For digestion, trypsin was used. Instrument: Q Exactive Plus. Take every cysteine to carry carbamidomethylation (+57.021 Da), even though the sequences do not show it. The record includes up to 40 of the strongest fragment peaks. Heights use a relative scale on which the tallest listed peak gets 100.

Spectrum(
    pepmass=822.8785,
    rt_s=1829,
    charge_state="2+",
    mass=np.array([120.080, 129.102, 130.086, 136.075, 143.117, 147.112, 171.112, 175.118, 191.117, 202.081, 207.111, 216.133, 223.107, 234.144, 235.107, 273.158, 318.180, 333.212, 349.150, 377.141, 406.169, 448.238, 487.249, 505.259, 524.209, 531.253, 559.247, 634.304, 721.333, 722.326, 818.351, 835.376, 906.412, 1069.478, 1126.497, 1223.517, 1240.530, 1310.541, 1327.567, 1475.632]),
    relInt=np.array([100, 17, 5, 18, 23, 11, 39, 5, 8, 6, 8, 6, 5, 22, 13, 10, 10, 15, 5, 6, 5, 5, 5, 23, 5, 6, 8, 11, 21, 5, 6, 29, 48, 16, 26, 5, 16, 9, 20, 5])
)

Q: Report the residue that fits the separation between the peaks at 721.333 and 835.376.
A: The observed gap, 114.043, agrees with the residue mass of asparagine (N), 114.043.

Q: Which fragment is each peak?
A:
  120.080 imm F
  129.102 y1-H2O
  130.086 y1-NH3
  136.075 imm Y
  143.117 a2
  147.112 y1
  171.112 b2
  202.081 internal SN
  207.111 internal FS-CO
  216.133 y2-H2O
  234.144 y2
  235.107 internal FS
  318.180 b3
  333.212 y3
  349.150 internal FSN
  406.169 internal FSNG
  448.238 y4
  487.249 y5-H2O
  505.259 y5
  559.247 b6-NH3
  634.304 y6
  721.333 y7
  818.351 y8-NH3
  835.376 y8
  906.412 y9
  1069.478 y10
  1126.497 y11
  1223.517 y12-NH3
  1240.530 y12
  1310.541 y13-NH3
  1327.567 y13

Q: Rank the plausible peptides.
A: VAFSNGYANSEGDVSK
Probability: 0.99